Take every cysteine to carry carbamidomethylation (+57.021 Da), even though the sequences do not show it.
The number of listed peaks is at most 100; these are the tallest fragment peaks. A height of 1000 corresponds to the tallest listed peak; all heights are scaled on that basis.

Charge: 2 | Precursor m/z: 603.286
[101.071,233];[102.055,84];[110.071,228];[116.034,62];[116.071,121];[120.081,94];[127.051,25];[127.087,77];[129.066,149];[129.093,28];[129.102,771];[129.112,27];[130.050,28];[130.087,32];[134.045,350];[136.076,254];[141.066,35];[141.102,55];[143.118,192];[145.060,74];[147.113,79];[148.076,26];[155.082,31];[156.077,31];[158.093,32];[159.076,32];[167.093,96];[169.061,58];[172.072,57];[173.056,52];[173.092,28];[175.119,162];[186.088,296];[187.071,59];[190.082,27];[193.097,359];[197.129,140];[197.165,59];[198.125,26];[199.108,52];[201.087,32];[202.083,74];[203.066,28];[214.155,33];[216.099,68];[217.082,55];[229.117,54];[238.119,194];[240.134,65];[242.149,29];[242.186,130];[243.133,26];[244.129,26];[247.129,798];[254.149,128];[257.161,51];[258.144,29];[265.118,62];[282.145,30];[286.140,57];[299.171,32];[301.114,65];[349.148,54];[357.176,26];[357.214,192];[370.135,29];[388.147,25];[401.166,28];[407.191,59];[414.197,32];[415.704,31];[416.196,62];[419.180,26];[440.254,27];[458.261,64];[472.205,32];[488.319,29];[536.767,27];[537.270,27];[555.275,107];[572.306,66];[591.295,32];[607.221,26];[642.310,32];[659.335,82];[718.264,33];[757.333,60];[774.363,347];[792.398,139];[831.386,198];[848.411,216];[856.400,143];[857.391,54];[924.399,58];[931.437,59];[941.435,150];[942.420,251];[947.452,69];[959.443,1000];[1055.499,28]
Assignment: KLDTNSDGQLD - very high
Molecular formula: C48H80N14O22
Calculated monoisotopic mass: 1204.5572 Da
Intensity explained: 43%
Cleavages seen: 9 of 10
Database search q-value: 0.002
From protein: Protein S100-A11 (S100A11, P31949)
Residues: 66-76
Protein's organism: Homo sapiens
Precursor neutral mass: 1204.557 Da
Stretches of unproven order: K1-L2
What each peak is: [(101.071, "immonium Q"), (116.034, "y1-H2O"), (134.045, "y1"), (229.117, "y2-H2O"), (242.186, "b2"), (247.129, "y2"), (299.171, "internal GQL"), (301.114, "internal DGQ"), (357.176, "y3-H2O"), (357.214, "b3"), (388.147, "internal SDGQ"), (407.191, "b8-H2O^2"), (414.197, "y4-H2O"), (416.196, "b8^2"), (440.254, "b4-H2O"), (458.261, "b4"), (536.767, "b10^2"), (537.270, "b10^2 13C"), (555.275, "b5-NH3"), (572.306, "b5"), (642.310, "b6-NH3"), (659.335, "b6"), (757.333, "b7-NH3"), (774.363, "b7"), (831.386, "b8"), (941.435, "b9-H2O"), (942.420, "b9-NH3"), (959.443, "b9"), (1055.499, "b10-NH3")]

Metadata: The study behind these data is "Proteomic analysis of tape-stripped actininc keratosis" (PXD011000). Species: Homo sapiens. The sample: material: skin stratum corneum (tape strip); clinical group: normal skin. Protein cleavage by trypsin. Data were collected with HCD fragmentation on Q Exactive.